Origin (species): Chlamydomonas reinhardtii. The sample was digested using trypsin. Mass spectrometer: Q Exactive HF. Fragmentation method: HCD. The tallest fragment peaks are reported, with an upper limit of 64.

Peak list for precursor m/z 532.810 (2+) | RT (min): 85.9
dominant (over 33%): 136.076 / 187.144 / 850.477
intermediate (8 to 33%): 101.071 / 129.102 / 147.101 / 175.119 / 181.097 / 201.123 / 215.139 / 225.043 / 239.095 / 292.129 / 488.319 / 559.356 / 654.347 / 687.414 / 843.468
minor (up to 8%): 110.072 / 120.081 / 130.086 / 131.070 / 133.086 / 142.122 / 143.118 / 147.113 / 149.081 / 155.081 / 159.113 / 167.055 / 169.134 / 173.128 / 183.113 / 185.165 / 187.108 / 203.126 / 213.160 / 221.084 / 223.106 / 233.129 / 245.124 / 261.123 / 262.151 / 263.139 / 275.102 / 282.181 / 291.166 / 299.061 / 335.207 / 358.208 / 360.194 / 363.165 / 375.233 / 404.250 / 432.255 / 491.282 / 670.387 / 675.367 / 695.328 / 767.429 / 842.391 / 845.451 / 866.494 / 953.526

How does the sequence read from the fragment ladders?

The neutral mass is 1063.605 Da for the 2+ precursor at m/z 532.810.

y ladder from the C-terminus, baseline water + proton = 19.018:
y1 175.119: +156.101 = R
y2 262.151: +87.032 = S
y3 375.233: +113.082 = L/I
y4 488.319: +113.086 = L/I
y5 559.356: +71.037 = A
y6 687.414: +128.058 = Q
y7 850.477: +163.063 = Y
Intact peptide (MH+) less the final y ion: 214.14 = a gap that could be L/I + T

Result: [214.14]YQALLSR, incomplete where a mass is shown. Any L could be I.

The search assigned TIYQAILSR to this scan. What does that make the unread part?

TI weighs 214.132, for the gap of 214.14.
Total: 1063.603 Da calculated, 1063.605 Da from the precursor.

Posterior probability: 99%
Labelled peaks: imm(Q) 101.071, imm(Y) 136.076, int. LS-CO 173.128, y1 175.119, int. LS-H2O 183.113, a2 187.144, int. LS 201.123, b2 215.139, y2-NH3 245.124, y2 262.151, int. YQ 292.129, y6-H2O^2+ 335.207, y3-NH3 358.208, b3-H2O 360.194, int. YQA 363.165, y3 375.233, y4 488.319, y5 559.356, y6-NH3 670.387, y6 687.414, y7 850.477